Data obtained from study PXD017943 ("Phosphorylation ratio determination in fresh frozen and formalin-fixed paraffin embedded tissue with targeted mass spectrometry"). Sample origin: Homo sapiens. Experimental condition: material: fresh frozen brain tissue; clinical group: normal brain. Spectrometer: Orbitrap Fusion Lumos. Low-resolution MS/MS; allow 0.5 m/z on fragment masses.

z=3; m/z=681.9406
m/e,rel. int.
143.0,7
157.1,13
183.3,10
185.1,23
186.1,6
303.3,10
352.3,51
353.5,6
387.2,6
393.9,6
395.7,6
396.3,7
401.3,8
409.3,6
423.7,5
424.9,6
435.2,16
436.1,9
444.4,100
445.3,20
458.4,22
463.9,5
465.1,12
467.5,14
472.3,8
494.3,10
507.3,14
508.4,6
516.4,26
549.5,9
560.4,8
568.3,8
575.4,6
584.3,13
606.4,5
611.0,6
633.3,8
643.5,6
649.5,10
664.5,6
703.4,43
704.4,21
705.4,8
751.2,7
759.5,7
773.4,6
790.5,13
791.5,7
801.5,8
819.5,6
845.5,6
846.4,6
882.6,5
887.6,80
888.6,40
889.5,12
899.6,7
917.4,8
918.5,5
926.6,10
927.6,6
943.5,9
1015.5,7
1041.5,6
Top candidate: T(ph)SSKES(ph)S(ph)PIPSPTSDRK (prob. 20%) or TS(ph)SKES(ph)S(ph)PIPSPTSDRK (prob. 15%) or T(ph)S(ph)SKESS(ph)PIPSPTSDRK (prob. 15%) or T(ph)SS(ph)KESS(ph)PIPSPTSDRK (prob. 15%)
Observed mass: 2042.800 Da
Peak assignments (best match):
mz,ion
444.4,y8++
887.6,y8
352.3,y6++
703.4,y6
704.4,y6 M+1
790.5,y7
303.3,y2
649.5,prec-H3PO4+++
549.5,y10++
633.3,y11++ or b16+++
401.3,y3-NH3
791.5,y7 M+1
773.4,y7-NH3
606.4,y5